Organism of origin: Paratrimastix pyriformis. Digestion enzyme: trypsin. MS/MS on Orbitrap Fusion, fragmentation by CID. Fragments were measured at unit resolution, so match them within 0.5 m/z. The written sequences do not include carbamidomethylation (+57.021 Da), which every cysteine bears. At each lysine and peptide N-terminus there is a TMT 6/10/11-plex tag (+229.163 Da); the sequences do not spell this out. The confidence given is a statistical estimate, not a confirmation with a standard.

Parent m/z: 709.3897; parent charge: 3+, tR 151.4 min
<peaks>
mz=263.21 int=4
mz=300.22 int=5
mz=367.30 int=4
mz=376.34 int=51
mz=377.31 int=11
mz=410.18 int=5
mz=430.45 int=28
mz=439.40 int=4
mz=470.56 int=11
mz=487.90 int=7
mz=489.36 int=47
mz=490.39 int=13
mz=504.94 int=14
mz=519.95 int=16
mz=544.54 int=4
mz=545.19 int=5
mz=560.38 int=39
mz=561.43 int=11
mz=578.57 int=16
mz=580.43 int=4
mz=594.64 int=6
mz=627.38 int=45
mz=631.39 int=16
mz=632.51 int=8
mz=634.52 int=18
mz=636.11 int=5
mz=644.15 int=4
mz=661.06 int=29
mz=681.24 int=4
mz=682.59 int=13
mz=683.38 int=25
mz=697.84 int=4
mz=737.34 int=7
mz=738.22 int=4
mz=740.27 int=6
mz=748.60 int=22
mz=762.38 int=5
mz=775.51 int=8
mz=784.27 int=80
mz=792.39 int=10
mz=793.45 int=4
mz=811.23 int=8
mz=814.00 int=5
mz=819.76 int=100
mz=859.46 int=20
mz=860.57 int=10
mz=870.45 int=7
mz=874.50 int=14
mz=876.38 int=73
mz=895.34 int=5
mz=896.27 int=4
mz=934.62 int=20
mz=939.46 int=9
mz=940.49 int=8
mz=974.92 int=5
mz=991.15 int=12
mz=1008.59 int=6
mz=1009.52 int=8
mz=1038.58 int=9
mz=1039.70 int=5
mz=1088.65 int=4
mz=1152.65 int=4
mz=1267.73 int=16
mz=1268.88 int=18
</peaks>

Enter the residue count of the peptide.
Residue count: 15.

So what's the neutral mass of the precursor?
The m/z less the proton mass (1.00728), all multiplied by 3, is 2125.147 Da.

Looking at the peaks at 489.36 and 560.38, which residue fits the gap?
Peak-to-peak difference 71.02; matches alanine (A), residue mass 71.04.

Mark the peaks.
376.34 -> y1+ +K; 489.36 -> y2+ +I; 560.38 -> y3+ +A; 631.39 -> y4+ +A; 762.38 -> y5+ +M; 859.46 -> y6+ +P; 430.45 -> y6++; 487.90 -> y7++ +D; 1088.65 -> y8+ +N; 594.64 -> y9++ +V; 792.39 -> b5+; 939.46 -> b6+ +F; 1038.58 -> b7+ +V; 519.95 -> b7++; 1152.65 -> b8+ +N; 1267.73 -> b9+ +D; 634.52 -> b9++; 748.60 -> b11++ +PM; 784.27 -> b12++ +A; 819.76 -> b13++ +A; 876.38 -> b14++ +I; 561.43 -> y3+ 13C; 632.51 -> y4+ 13C; 793.45 -> b5+ 13C; 860.57 -> y6+ 13C; 1039.70 -> b7+ 13C

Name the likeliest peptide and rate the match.
1) FIGNMFVNDPMAAIK	0.99